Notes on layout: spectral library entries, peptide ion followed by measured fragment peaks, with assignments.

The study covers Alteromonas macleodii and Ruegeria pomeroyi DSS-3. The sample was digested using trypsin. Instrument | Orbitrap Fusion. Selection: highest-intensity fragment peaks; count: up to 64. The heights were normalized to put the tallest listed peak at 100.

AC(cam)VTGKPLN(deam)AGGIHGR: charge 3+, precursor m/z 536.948
157.133  9
158.092  9 y_1-NH3
159.076  8
169.060  8
169.097  8
173.128  17
175.119  60 y_1
183.149  27
185.128  8
186.087  21 internal-AGG
186.123  66
196.144  18
197.128  16
199.107  9
200.103  8
201.087  9
201.123  24
203.084  8
204.080  22 a_2
214.155  8
215.048  39
224.139  8
232.075  65 b_2
232.111  24
232.139  15 y_2
240.134  30
248.160  22
260.106  15
287.171  22 internal-TGK
299.060  15
369.198  19 y_3
415.147  9
456.255  8
479.199  9
487.146  9
496.766  18 y_10(2+)
497.270  20 y_10(2+) M+1
527.790  9
531.910  20
571.740  23
596.326  23 y_6
614.322  9
616.188  17
627.257  21
631.311  30
636.264  23
639.843  20 y_13(2+)
667.359  45 y_7
689.381  18 y_14(2+)
715.254  24
715.409  28
733.378  23
782.384  40 y_8
800.495  19
813.418  19
814.425  20
828.491  17
831.428  15
847.424  23
897.480  18
923.491  15
957.393  21
992.526  100 y_10
994.542  13
Estimated probability: 0.99